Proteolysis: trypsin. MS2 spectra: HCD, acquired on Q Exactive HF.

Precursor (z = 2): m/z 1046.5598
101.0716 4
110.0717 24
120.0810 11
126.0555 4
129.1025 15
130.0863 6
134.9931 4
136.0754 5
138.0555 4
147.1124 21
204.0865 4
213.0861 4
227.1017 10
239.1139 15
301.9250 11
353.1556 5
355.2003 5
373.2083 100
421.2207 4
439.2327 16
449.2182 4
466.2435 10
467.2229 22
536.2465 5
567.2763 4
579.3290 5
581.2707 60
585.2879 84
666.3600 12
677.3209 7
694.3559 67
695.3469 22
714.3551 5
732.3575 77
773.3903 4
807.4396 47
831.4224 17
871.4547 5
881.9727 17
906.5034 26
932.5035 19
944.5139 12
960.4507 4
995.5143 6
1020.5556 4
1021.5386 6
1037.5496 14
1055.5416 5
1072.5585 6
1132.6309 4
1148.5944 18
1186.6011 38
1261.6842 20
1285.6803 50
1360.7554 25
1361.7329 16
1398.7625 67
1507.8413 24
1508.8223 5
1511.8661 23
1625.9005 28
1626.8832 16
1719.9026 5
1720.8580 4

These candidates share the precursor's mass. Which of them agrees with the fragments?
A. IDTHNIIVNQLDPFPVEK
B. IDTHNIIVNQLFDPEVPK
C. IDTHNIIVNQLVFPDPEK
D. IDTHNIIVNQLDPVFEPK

C, which is IDTHNIIVNQLVFPDPEK. A count of matched b and y ions gives 19 for A, 19 for B, 25 for C and 21 for D.

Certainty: confident
Annotation: {"y1": 147.1124, "y3": 373.2083, "y5": 585.2879, "y6": 732.3575, "y7": 831.4224, "y8": 944.5139, "y9": 1072.5585, "y10": 1186.6011, "y11": 1285.6803, "y12": 1398.7625, "y13": 1511.8661, "y14": 1625.9005, "y15++": 881.9727, "y16++": 932.5035, "b4": 467.2229, "b5": 581.2707, "b6": 694.3559, "b7": 807.4396, "b8": 906.5034, "b9": 1020.5556, "b10": 1148.5944, "b11": 1261.6842, "b12": 1360.7554, "b13": 1507.8413, "b15": 1719.9026, "y1-H2O": 129.1025, "y1-NH3": 130.0863, "y3-H2O": 355.2003, "y5-H2O": 567.2763, "y6-H2O": 714.3551, "y9-NH3": 1055.5416, "b4-H2O": 449.2182, "b6-NH3": 677.3209, "a4": 439.2327, "a6": 666.3600, "p-H2O++": 1037.5496, "internal-PD": 213.0861, "internal-PE": 227.1017, "internal-TH": 239.1139, "internal-THN": 353.1556, "internal-THNI": 466.2435, "Q immonium": 101.0716, "H immonium": 110.0717, "F immonium": 120.0810}